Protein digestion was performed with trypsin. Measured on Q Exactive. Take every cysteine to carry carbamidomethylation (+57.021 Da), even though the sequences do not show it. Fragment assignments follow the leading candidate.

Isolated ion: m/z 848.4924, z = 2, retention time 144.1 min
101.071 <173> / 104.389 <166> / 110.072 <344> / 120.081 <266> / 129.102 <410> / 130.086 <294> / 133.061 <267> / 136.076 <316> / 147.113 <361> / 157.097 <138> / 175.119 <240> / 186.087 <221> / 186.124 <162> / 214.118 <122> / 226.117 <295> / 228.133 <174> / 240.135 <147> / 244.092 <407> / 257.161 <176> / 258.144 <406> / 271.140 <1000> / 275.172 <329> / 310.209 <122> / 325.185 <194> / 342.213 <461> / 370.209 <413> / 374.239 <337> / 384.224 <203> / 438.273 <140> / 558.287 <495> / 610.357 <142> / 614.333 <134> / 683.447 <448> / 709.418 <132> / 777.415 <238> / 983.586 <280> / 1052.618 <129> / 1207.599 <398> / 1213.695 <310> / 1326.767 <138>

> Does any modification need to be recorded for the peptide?
No, nothing to report.

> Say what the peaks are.
147.113 (y1 +K) | 275.172 (y2 +Q) | 374.239 (y3 +V) | 683.447 (y6 +PLV) | 983.586 (y9 +GKD) | 1213.695 (y11 +MV) | 1326.767 (y12 +I) | 157.097 (b2 +VG) | 271.140 (b3 +N) | 370.209 (b4 +V) | 614.333 (b6 +IM) | 130.086 (y1-NH3) | 257.161 (y2-H2O) | 258.144 (y2-NH3) | 129.102 (a2) | 342.213 (a4) | 186.124 (int GK) | 214.118 (int NV) | 228.133 (int VQ) | 384.224 (int GNVI) | 101.071 (imm. Q)

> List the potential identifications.
VGNVIMVGKDPLVVQK
Posterior probability: 0.99
Other candidates: none found

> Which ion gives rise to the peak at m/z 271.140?
The peak at m/z 271.140 belongs to b3, i.e. the first 3 residues (VGN), charge 1+.

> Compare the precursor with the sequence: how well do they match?
Theoretical m/z = 848.4949, thus error = -3.0 ppm.